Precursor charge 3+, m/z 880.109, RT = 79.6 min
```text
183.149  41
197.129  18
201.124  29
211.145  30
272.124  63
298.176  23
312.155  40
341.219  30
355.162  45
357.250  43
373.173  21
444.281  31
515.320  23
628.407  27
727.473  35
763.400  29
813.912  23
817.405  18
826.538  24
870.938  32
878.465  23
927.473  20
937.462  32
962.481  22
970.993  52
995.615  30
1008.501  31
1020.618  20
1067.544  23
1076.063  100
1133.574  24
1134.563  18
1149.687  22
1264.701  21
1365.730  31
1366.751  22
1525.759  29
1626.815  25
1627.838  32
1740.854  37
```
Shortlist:
1) (+43.01)-DITDPLSLNTC(+57.02)TDEGHVVLASPLK | 99%
PTMs: carbamylation on the N-terminus and carbamidomethylation on C11
Chemical formula: C112H184N30O41S
Explained intensity: 72%
Bond coverage: 17 of 23
Protein match: 7SK snRNA methylphosphate capping enzyme (MEPCE, Q7L2J0)
Residues: 234-257
Taxon: Homo sapiens
Precursor neutral mass: 2637.305 Da
Order not fixed by the main ion series: D1-I2, P5-L6, D13-E14, G15-H16, P22-K24
Fragment matches:
| m/z | ion |
|---|---|
| 183.149 | internal PL-CO |
| 201.124 | internal LS |
| 211.145 | internal PL |
| 272.124 | b2+ |
| 298.176 | internal PLS |
| 355.162 | b3-H2O+ |
| 357.250 | y3+ |
| 373.173 | b3+ |
| 444.281 | y4+ |
| 515.320 | y5+ |
| 628.407 | y6+ |
| 727.473 | y7+ |
| 813.912 | y15++ |
| 826.538 | y8+ |
| 870.938 | y16++ |
| 927.473 | y17++ |
| 962.481 | y18-NH3++ |
| 970.993 | y18++ |
| 1020.618 | y10+ |
| 1067.544 | y20-NH3++ |
| 1076.063 | y20++ |
| 1133.574 | y21++ |
| 1264.701 | y12+ |
| 1365.730 | y13+ |
| 1525.759 | y14+ |
| 1626.815 | y15+ |
| 1740.854 | y16+ |

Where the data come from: The specimen is from Homo sapiens. Sample details: strain: U2OS; treatment: untreated; time: 0 h; extract: His10-SUMO-2 conjugate purification (denaturing). Digest: trypsin. Note that fragmentation was by HCD.